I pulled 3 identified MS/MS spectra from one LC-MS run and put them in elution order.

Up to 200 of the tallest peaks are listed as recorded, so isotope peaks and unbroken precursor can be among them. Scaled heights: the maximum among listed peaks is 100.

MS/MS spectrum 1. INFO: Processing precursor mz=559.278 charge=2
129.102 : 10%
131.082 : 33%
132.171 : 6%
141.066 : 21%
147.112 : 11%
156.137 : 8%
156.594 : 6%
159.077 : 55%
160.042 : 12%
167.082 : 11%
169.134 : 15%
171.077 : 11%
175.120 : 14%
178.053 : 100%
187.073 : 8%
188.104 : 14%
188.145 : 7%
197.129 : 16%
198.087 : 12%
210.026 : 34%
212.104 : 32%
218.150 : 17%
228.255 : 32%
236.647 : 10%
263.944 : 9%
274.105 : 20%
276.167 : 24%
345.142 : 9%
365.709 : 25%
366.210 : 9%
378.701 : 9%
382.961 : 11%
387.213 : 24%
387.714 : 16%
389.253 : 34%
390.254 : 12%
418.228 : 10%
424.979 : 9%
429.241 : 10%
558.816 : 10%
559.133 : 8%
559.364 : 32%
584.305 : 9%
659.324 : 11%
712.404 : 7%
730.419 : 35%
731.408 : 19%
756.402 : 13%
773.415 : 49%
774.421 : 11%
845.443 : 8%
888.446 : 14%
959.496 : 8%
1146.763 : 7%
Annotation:
mz,ion
147.112,y(1) +K
218.150,y(2) +A
418.228,y(4) +AE
773.415,y(7) +PSK(+43.01)
387.213,y(7)^2+
888.446,y(8) +D
959.496,y(9) +A
159.077,b(2) +AS
345.142,b(4) +AD
129.102,y(1)-18
756.402,y(7)-17
378.701,y(7)-17^2+
141.066,b(2)-18
212.104,b(3)-18
131.082,a(2)
274.105,internal-SAD
387.714,y(7)^2+ isotope
774.421,y(7) isotope
First choice: ASADPSK(+43.01)AEAK, 90%
Modified residues: carbamylation on K7
Chemical formula: C45H76N14O19
Matched intensity: 37%

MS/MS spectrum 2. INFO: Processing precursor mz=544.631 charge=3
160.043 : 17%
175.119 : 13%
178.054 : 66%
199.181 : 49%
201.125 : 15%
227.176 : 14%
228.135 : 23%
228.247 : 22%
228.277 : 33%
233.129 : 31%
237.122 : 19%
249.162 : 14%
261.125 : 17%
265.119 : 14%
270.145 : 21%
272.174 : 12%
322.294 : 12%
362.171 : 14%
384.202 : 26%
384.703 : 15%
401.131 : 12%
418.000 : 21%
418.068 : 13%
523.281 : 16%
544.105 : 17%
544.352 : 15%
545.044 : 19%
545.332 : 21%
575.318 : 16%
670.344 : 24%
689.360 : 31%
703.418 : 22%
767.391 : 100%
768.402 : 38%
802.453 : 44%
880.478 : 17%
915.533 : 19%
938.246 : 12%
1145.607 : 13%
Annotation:
mz,ion
175.119,y(1) +R
272.174,y(2) +P
523.281,y(5) +GHG
670.344,y(6) +F
767.391,y(7) +P
384.202,y(7)^2+
880.478,y(8) +L
227.176,b(2) +IL
199.181,a(2)
362.171,internal-PYT
384.703,y(7)^2+ isotope
First choice: ILPYTYLPFGHGPR as its M+1 isotope, 99%
Modified residues: none
Chemical formula: C80H115N19O18
Matched intensity: 33%

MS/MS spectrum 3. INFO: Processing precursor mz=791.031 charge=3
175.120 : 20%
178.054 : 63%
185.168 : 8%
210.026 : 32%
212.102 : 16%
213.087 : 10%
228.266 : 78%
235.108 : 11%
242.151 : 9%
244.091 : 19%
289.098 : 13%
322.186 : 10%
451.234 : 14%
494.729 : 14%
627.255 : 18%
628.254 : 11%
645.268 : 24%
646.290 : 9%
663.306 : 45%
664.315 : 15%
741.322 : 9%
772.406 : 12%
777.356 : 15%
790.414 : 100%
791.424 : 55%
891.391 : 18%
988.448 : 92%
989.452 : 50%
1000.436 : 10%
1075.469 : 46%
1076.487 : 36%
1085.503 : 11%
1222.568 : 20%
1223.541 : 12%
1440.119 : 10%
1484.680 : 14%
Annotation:
mz,ion
175.120,y(1) +R
322.186,y(2) +F
451.234,y(3) +E
663.306,y(5) +PD
777.356,y(6) +N
891.391,y(7) +N
988.448,y(8) +P
494.729,y(8)^2+
1075.469,y(9) +S
1222.568,y(10) +F
289.098,b(2) +QC(+57.02)
645.268,b(5) +IDQ
1000.436,b(9)
646.290,y(5)-17
627.255,b(5)-18
741.322,b(6)-17
212.102,internal-PN
213.087,internal-PD
235.108,internal-FS
242.151,internal-QI
244.091,internal-DQ
628.254,b(5)-18 isotope
664.315,y(5) isotope
989.452,y(8) isotope
First choice: QC(+57.02)IDQIQGGFFSPNNPDEFR as its M+2 isotope, 99%
Modified residues: carbamidomethylation on C2
Chemical formula: C103H149N29O34S
Matched intensity: 55%

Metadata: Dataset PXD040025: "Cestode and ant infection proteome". The sample is from Temnothorax nylanderi. The study asks how the cestode Anomotaenia brevis changes its ant intermediate host Temnothorax nylanderi, which lives longer and changes behaviour and colour when infected. Haemolymph proteomes of infected ants and uninfected ants were compared to find parasite-secreted proteins and shifts in host proteins. Haemolymph in ammonium bicarbonate, reduced (DTT), alkylated (iodoacetamide), LysC/trypsin digested, C18 StageTip; nanoLC 50 cm C18, 90 min gradient, Orbitrap Exploris 480 Top20 DDA with HCD. Peptides were produced with trypsin as the protease. Fragmentation type: HCD.